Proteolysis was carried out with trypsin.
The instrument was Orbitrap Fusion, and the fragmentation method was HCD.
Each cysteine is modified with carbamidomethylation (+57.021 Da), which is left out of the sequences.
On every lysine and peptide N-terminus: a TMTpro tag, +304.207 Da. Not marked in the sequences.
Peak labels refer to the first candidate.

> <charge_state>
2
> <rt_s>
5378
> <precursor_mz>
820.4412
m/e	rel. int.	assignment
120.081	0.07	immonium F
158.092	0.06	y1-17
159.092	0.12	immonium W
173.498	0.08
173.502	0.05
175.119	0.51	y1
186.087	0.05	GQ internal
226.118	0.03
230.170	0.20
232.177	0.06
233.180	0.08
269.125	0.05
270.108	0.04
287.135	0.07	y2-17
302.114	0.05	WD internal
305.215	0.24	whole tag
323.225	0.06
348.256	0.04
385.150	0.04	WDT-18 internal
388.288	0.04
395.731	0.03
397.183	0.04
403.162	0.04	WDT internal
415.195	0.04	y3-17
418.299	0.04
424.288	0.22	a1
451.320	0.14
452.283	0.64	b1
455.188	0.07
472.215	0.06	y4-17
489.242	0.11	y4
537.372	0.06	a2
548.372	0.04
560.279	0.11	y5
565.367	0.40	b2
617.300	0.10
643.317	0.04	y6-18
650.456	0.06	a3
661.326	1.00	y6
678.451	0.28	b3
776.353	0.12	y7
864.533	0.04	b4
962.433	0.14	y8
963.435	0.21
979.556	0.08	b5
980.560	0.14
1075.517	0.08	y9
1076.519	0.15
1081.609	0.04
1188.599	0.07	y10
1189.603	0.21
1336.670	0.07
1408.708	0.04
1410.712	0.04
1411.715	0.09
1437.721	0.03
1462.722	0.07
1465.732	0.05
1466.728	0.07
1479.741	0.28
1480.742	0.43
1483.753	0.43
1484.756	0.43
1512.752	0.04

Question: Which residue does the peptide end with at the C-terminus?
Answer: R, arginine.

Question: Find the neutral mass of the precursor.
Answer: M = (m/z − 1.00728) × 2 = 1638.868 Da.

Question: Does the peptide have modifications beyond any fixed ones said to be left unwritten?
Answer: Negative.

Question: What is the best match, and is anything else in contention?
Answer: FLIWDTAGQER
P(correct): 99%